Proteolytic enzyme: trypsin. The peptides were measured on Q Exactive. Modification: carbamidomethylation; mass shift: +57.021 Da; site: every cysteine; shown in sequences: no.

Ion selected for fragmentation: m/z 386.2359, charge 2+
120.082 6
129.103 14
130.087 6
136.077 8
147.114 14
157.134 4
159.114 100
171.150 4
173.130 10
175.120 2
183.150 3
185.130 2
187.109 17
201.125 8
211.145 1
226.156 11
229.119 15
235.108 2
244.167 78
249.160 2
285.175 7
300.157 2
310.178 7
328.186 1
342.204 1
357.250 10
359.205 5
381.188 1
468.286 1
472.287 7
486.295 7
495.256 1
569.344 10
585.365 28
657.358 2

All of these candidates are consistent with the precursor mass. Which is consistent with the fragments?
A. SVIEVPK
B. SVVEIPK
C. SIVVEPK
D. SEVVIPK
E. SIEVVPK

B, SVVEIPK. Ion types: b and y; matched: 4 for A, 6 for B, 3 for C, 3 for D and 3 for E.

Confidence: 99%
Identified fragments:
159.114	a2
244.167	y2
585.365	y5
187.109	b2
229.119	internal VE
129.103	y1-H2O
147.114	y1
226.156	y2-H2O
357.250	y3
201.125	internal VE-CO
310.178	internal VVE-H2O
486.295	y4
130.087	y1-NH3
183.150	internal IP-CO
211.145	internal IP
468.286	y4-H2O
342.204	internal VEI
328.186	internal VVE